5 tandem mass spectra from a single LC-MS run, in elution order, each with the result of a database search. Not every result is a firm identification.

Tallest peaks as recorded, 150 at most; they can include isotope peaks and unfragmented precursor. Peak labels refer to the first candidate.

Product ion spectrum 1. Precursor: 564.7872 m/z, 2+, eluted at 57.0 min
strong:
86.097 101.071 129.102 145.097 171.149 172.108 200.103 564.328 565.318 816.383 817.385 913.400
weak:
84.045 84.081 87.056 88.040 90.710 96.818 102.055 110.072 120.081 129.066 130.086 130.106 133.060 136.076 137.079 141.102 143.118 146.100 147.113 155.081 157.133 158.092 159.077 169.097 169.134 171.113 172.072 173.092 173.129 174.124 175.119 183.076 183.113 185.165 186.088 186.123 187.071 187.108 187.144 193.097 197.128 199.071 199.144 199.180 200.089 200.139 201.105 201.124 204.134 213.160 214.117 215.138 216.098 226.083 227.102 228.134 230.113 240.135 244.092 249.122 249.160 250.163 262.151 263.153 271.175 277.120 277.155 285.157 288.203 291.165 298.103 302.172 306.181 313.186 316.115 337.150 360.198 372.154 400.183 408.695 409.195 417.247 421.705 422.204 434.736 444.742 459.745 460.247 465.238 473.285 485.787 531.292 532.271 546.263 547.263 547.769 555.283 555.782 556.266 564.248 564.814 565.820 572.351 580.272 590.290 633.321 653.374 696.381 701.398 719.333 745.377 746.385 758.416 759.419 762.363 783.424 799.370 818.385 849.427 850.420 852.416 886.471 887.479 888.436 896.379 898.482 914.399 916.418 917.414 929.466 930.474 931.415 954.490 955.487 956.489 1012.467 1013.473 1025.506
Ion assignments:
- y1 +R, 175.119
- y2 +S, 262.151
- y5 +QAE, 590.290
- y6 +E, 719.333
- y7 +P, 816.383
- y7^2, 408.695
- y8 +I, 929.466
- y8^2, 465.238
- b1 +[Carbamidomethyl]-A, 129.066
- b2 +A, 200.103
- b3 +I, 313.186
- y1-NH3, 158.092
- y7-NH3^2, 400.183
- a1, 101.071
- a2, 172.108
- prec-NH3^2, 556.266
- internal-PE, 227.102
- immonium E-H2O, 84.045
- immonium L/I, 86.097
- immonium E, 102.055
- b2 13C, 201.105
- y2 13C, 263.153
- y7^2 13C, 409.195
- y7 13C, 817.385
- y7 13C2, 818.385
- y8 13C, 930.474
Rank 1: [Carbamidomethyl]-AAIPEQAESR [60%]
Measured neutral mass: 1127.560 Da

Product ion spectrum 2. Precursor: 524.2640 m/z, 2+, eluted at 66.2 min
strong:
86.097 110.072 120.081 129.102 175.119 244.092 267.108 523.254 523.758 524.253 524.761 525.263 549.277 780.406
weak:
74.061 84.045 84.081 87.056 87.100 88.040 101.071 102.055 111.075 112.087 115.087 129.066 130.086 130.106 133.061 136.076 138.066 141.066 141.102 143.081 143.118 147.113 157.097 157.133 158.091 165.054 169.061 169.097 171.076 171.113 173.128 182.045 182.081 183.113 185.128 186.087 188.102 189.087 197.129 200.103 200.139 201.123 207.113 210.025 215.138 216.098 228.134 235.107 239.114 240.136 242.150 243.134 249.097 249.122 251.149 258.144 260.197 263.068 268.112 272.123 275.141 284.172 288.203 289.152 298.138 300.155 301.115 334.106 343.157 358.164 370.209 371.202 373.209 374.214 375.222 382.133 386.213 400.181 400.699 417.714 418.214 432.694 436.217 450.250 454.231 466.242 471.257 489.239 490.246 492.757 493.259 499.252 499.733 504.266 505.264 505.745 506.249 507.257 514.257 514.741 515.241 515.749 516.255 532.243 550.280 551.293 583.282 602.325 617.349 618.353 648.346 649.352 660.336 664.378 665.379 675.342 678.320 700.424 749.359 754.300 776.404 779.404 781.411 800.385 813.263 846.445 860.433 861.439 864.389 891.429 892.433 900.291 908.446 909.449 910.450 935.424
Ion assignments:
- y1 +R, 175.119
- y4 +PYN, 549.277
- y4^2, 275.141
- y5 +V, 648.346
- y6 +Q, 776.404
- y7 +D, 891.429
- b2 +GV, 157.097
- b3 +D, 272.123
- b4 +Q, 400.181
- b5 +V, 499.252
- y1-NH3, 158.091
- a2, 129.102
- a5, 471.257
- immonium Q-NH3, 84.045
- immonium N, 87.056
- immonium D, 88.040
- immonium Q, 101.071
- immonium R-NH3, 112.087
- immonium Y, 136.076
- a2 13C, 130.106
- y4 13C, 550.280
- y5 13C, 649.352
- y7 13C, 892.433
Rank 1: GVDQVPYNR [99%]
Cleavages seen: 5 of 8 | Measured neutral mass: 1046.513 Da

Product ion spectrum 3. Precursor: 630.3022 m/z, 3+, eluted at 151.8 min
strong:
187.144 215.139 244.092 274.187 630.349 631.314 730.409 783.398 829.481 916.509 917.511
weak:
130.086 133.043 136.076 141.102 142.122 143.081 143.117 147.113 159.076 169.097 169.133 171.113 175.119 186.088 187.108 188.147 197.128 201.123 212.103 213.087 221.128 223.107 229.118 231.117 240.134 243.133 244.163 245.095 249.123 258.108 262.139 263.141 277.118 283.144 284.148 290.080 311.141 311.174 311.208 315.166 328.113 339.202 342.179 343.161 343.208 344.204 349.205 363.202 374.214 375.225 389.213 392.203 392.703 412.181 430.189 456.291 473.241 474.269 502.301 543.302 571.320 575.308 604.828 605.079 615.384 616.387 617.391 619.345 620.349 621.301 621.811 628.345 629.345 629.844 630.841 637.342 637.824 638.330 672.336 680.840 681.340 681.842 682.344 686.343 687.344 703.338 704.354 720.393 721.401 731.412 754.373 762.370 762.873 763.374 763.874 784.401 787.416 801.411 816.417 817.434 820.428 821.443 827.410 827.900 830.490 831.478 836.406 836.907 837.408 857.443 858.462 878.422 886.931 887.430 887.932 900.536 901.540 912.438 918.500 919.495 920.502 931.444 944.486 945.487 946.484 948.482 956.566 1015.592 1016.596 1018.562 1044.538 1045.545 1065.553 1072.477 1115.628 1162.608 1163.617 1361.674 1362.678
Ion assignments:
- y1 +R, 175.119
- y3 +PA, 343.208
- y4 +I, 456.291
- y5 +D, 571.320
- y6 +D, 686.343
- y7 +P, 783.398
- y7^2, 392.203
- y8 +E, 912.438
- y9 +C[Carbamidomethyl], 1072.477
- b2 +FE, 277.118
- b6, 703.338
- b7 +L, 816.417
- a2, 249.123
- immonium C(cam), 133.043
- y7^2 13C, 392.703
- y6 13C, 687.344
- y7 13C, 784.401
Rank 1: FELGQQLC[Carbamidomethyl]EPDDIPAR picked at isotope +1 [99%]
Cleavages seen: 10 of 15 | Measured neutral mass: 1887.885 Da (M+1 peak)

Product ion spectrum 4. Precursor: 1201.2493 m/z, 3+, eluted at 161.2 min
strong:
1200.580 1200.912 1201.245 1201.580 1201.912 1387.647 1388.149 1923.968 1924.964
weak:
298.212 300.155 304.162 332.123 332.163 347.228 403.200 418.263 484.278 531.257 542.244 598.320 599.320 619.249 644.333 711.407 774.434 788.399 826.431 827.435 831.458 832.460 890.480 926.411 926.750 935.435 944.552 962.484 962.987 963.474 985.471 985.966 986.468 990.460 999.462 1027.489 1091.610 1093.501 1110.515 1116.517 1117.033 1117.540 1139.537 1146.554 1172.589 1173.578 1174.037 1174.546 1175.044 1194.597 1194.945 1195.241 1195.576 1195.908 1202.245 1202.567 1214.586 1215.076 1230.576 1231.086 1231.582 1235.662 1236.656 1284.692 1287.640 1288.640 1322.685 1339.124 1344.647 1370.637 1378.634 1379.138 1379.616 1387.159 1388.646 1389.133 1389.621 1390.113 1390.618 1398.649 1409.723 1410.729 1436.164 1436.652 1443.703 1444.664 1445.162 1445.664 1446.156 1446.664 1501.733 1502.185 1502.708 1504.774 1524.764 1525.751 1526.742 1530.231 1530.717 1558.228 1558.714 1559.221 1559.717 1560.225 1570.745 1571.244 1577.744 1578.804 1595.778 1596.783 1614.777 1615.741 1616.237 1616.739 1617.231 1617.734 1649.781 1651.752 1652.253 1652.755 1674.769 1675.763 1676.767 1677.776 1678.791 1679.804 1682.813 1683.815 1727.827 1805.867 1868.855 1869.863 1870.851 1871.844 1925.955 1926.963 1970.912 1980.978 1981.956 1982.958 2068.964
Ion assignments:
- y2 +ER, 304.162
- y11, 1172.589
- y12 +D, 1287.640
- y13 +G, 1344.647
- y29^2, 1526.742
- b10, 1027.489
- b23^2, 1214.586
- prec-H2O^3, 1194.597
- prec^3, 1200.580
- prec^3 13C, 1200.912
- prec^3 13C2, 1201.245
- prec^3 13C3, 1201.580
- y12 13C, 1288.640
Rank 1: YPLSSGDGHLEVATTRPETMLGDTAVAVNPTDER picked at isotope +2 [60%]
Measured neutral mass: 3600.726 Da (M+2 peak)

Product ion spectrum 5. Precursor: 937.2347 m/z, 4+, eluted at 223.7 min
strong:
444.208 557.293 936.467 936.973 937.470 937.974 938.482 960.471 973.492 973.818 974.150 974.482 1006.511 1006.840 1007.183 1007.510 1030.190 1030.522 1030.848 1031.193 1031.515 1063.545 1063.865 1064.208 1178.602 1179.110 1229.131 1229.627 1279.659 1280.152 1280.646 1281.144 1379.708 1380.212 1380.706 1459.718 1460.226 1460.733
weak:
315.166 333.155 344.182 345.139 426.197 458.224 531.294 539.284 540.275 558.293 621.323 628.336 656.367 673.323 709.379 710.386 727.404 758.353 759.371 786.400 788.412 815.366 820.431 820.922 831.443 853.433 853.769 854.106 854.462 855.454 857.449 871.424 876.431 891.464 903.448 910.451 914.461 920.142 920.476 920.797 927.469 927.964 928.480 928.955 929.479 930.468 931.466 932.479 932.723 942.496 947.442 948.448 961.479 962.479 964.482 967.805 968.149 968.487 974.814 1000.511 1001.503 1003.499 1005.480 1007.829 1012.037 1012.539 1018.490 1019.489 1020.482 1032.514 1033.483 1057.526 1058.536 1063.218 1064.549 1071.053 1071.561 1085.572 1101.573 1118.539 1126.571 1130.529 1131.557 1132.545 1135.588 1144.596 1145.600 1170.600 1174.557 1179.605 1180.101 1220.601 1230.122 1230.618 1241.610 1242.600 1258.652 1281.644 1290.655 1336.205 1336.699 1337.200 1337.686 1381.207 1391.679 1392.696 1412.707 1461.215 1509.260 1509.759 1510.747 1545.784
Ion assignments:
- y7, 621.323
- y9 +HV, 857.449
- y10 +A, 928.480
- y11 +E, 1057.526
- y12 +L, 1170.600
- y18^2, 942.496
- y20^2 +QE, 1071.053
- y22^2 +SQ, 1178.602
- y23^2 +T, 1229.131
- y24^2 +T, 1279.659
- y24^3, 853.433
- y25^2 +L, 1336.205
- y26^2 +S, 1379.708
- y26^3, 920.142
- y27^2 +C[Carbamidomethyl], 1459.718
- y27^3, 973.492
- y28^2 +V, 1509.260
- y28^3, 1006.511
- y29^3 +A, 1030.190
- y30^3 +V, 1063.218
- b3 +VNT, 315.166
- b4 +E, 444.208
- b5 +I, 557.293
- b6 +V, 656.367
- b7 +A, 727.404
- y21-NH3^2, 1126.571
- y23-NH3^2, 1220.601
- b4-H2O, 426.197
- b5-H2O, 539.284
- b5-NH3, 540.275
- b7-H2O, 709.379
- b7-NH3, 710.386
- prec-NH3^4, 932.479
- internal-TEI, 344.182
- internal-NTE, 345.139
- internal-NTEI, 458.224
- b5 13C, 558.293
- y24^3 13C, 853.769
- y24^3 13C2, 854.106
- y26^3 13C, 920.476
- y10 13C, 929.479
- prec-NH3^4 13C, 932.723
- y27^3 13C, 973.818
- y27^3 13C2, 974.150
- y27^3 13C3, 974.482
- y28^3 13C, 1006.840
- y28^3 13C2, 1007.183
- y28^3 13C3, 1007.510
- y29^3 13C, 1030.522
- y29^3 13C2, 1030.848
- y11 13C, 1058.536
- y30^3 13C, 1063.545
- y20^2 13C, 1071.561
- y22^2 13C, 1179.110
- y22^2 13C2, 1179.605
- y22^2 13C3, 1180.101
- y23^2 13C, 1229.627
- y23^2 13C2, 1230.122
- y23^2 13C3, 1230.618
- y24^2 13C, 1280.152
- y24^2 13C2, 1280.646
- y24^2 13C3, 1281.144
- y25^2 13C, 1336.699
- y25^2 13C2, 1337.200
- y26^2 13C, 1380.212
- y26^2 13C2, 1380.706
- y26^2 13C3, 1381.207
- y27^2 13C, 1460.226
- y27^2 13C2, 1460.733
- y28^2 13C, 1509.759
Rank 1: VNTEIVAVC[Carbamidomethyl]SLTTSQQEETLKELLEAHVAATGSSK picked at isotope +2 [99%]
Cleavages seen: 18 of 34 | Measured neutral mass: 3744.910 Da (M+2 peak)

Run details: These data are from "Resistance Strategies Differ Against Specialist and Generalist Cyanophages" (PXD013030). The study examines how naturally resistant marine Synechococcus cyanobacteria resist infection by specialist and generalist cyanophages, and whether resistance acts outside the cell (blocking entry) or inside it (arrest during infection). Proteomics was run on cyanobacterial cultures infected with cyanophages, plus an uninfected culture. Recorded for this sample: organism: Synechococcus; treatment: cyanophage infection. Digestion: trypsin. Precursors were fragmented using HCD; instrument: Q Exactive.